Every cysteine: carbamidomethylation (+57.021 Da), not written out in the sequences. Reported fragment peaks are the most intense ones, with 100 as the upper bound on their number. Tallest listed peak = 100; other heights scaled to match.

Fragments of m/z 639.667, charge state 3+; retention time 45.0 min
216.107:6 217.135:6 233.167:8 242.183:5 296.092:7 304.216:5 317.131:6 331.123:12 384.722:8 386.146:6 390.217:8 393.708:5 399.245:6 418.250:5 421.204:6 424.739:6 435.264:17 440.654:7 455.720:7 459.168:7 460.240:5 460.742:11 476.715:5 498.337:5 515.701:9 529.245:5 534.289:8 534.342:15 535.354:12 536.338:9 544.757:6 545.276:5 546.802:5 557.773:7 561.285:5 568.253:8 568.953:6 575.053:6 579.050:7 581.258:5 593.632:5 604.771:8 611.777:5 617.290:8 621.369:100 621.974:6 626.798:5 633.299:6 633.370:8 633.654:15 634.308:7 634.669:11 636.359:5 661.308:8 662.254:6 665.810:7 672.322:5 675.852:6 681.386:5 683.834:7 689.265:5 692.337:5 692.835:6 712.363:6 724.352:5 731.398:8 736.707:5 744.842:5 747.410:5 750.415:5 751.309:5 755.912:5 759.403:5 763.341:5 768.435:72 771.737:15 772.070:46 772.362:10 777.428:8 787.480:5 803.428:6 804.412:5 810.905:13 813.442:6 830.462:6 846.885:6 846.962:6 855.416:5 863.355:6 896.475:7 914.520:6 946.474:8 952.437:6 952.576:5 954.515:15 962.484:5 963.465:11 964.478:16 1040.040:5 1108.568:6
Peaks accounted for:
  331.12 internal NTD
  384.72 y6++
  418.25 y3-NH3
  421.20 b3
  435.26 y3
  534.29 b4
  534.34 y4
  621.37 y5
  633.37 b5
  633.65 prec-H2O+++
  634.31 y10-NH3++
  683.83 y11-NH3++
  692.34 b11++
  692.84 b11++ 13C
  747.41 b6
  750.42 y6-H2O
  768.44 y6
  804.41 y13-H2O++
  954.52 y7
  963.47 b8
Candidate: KYELVNTDWFSVLFR, near certain, 99%
Modified residues: none | Chemical formula: C92H133N21O24 | Calculated mass: 1915.9832 Da | Intensity explained: 37% | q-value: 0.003 | Measured neutral mass: 1915.979 Da

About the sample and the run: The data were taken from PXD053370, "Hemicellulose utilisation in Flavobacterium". organism=Flavobacterium sp. F52. The sample: strain: DSM2064 (UW101); material: whole cells; medium: minimal A medium with glucose. Proteins were digested with trypsin. What were the spectra measured on? Orbitrap Fusion.